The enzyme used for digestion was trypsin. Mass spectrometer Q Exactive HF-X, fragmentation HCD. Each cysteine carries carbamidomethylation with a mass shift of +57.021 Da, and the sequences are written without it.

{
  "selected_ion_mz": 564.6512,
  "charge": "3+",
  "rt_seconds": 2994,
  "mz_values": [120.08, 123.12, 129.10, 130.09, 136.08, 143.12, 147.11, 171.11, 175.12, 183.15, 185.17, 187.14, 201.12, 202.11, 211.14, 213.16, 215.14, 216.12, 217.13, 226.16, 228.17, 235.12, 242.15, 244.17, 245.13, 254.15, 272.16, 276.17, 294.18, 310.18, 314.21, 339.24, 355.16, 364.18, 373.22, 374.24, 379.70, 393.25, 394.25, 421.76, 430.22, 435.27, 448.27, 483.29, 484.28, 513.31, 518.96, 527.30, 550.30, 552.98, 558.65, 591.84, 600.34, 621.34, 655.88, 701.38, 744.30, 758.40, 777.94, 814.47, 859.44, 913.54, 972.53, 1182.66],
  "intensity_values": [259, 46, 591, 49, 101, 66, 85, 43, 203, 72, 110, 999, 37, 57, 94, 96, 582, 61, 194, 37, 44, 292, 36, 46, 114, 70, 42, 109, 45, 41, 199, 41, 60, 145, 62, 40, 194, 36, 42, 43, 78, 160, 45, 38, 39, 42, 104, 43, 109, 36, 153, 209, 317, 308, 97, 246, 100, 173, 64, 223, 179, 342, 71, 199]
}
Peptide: HPFKPLLTHADFLR
Estimated probability: 99%
Alternatives: none found
Mods: none
Calculated mass: 1690.9307 Da
Share of listed intensity explained: 35%
Bonds covered: 11 of 13
Observed mass: 1690.932 Da
Residues the ladder does not order: P5-L6, F12-L13
Peak assignments:
  120.08 immonium F
  175.12 y1
  235.12 b2
  339.24 internal KPL
  364.18 b3-H2O
  373.22 internal PFK
  379.70 y6 2+
  430.22 y7 2+
  435.27 y3
  518.96 y13 3+
  527.30 b9-H2O 2+
  550.30 y4
  558.65 precursor-H2O 3+
  591.84 y10 2+
  621.34 y5
  655.88 y11 2+
  758.40 y6
  777.94 y13 2+
  859.44 y7
  972.53 y8
  1182.66 y10
Another precursor seems to contribute: TIVLTPEQVK [z=2] - y1 147.11, b2 215.14, b3 314.21, y3 374.24, y5 600.34, y6 701.38, y7 814.47, y8 913.54